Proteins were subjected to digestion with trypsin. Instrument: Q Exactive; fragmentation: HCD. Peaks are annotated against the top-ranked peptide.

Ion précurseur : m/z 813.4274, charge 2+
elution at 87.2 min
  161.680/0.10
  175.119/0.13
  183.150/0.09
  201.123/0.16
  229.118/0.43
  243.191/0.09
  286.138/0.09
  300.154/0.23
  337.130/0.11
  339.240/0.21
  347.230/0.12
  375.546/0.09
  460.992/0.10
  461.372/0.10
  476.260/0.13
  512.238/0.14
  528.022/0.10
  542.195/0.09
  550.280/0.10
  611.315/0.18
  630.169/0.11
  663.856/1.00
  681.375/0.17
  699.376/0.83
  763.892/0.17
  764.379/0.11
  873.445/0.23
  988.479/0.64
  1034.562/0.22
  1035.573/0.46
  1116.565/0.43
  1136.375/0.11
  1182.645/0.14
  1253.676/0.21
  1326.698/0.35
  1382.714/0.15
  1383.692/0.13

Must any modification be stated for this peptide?
Nope.

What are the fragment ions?
175.119 y1; 201.123 a2; 229.118 b2; 300.154 b3; 339.240 int PLK; 512.238 y4; 550.280 y9-17^2; 611.315 y5; 663.856 y11^2; 699.376 y12^2; 763.892 y13^2; 873.445 y7; 988.479 y8; 1116.565 y9; 1326.698 y11

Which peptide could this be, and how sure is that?
1) VEAPLKDYVVYSSR: 99%

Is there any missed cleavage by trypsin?
Uncut after K6; total 1.

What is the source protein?
FAD dependent oxidoreductase domain-containing protein (aq_707, O66924), residues 223 to 236.

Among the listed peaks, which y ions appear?
y1, y4, y5, y7, y8, y9, y11, y12 and y13.